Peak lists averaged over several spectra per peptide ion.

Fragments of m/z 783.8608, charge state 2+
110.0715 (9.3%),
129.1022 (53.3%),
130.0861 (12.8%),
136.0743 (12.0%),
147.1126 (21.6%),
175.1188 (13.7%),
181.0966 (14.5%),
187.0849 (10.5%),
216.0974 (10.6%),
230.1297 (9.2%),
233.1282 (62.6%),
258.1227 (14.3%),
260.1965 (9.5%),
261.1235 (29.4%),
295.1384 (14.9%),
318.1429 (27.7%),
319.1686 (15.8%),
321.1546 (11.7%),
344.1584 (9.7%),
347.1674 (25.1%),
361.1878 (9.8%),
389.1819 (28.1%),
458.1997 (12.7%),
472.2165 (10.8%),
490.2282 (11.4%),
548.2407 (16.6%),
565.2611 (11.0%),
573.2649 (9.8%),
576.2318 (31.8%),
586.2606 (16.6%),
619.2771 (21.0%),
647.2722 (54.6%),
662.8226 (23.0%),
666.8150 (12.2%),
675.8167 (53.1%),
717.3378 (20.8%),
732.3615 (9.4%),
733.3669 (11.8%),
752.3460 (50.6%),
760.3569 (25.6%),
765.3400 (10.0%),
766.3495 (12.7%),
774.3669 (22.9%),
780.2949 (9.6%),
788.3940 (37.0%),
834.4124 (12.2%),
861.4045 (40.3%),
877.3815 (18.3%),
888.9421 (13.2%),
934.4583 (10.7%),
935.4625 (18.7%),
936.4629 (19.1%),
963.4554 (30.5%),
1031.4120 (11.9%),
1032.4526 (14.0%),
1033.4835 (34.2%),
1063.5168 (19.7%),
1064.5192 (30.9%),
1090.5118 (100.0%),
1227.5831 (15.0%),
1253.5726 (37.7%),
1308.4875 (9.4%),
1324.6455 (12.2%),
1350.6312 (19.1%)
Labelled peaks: 136.0743 (imm Y) | 175.1188 (y1) | 216.0974 (b3) | 295.1384 (b4-H2O) | 319.1686 (y3) | 548.2407 (y6) | 619.2771 (y7) | 732.3615 (y8) | 934.4583 (y10)
Ranking:
1. GGTPY[Nitrosyl]GATTIAGGDGSR | 90%
Mods: nitrosylation on Y5; Formula: C63H99N21O26; Intensity explained: 9%; Order not shown by the fragments: G1-T3, P4-A7, G12-D14, G15-S16

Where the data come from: The sample under study is from Escherichia coli. Fragmentation method: HCD.